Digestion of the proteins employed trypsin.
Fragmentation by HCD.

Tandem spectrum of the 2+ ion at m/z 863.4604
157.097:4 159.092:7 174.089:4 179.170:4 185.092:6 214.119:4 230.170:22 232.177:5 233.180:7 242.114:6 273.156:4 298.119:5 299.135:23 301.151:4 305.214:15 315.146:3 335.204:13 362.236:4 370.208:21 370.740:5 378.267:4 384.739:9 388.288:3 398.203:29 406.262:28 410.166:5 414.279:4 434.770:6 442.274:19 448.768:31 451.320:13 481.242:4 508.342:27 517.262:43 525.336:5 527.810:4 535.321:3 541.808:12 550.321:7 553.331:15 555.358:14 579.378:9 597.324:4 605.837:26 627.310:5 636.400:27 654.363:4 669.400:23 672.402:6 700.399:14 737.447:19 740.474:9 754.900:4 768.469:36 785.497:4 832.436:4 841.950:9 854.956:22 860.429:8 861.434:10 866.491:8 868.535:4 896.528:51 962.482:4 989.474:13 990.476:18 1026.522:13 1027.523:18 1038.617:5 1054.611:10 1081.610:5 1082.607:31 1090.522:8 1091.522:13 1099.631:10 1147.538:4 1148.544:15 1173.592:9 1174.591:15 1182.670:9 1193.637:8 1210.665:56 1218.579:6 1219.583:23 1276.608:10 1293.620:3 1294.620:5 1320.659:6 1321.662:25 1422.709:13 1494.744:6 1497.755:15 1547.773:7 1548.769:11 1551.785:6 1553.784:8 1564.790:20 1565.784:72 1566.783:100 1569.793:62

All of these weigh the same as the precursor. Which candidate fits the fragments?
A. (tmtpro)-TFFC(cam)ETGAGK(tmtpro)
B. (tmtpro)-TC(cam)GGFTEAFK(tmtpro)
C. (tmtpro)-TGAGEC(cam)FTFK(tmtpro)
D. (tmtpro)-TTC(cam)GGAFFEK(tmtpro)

A: (tmtpro)-TFFC(cam)ETGAGK(tmtpro). Matched b and y ions per candidate: 17 for A, 3 for B, 3 for C and 3 for D.

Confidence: 0.99
Fragment annotation:
whole tag	305.214
a1	378.267
b1	406.262
y1	451.320
y2	508.342
a2	525.336
b2-H2O	535.321
b2	553.331
y3	579.378
y4	636.400
a3	672.402
b3	700.399
y5	737.447
a4	832.436
b4	860.429
y6	866.491
b5	989.474
y7	1026.522
b6	1090.522
b7	1147.538
y8	1173.592
b8	1218.579
y9	1320.659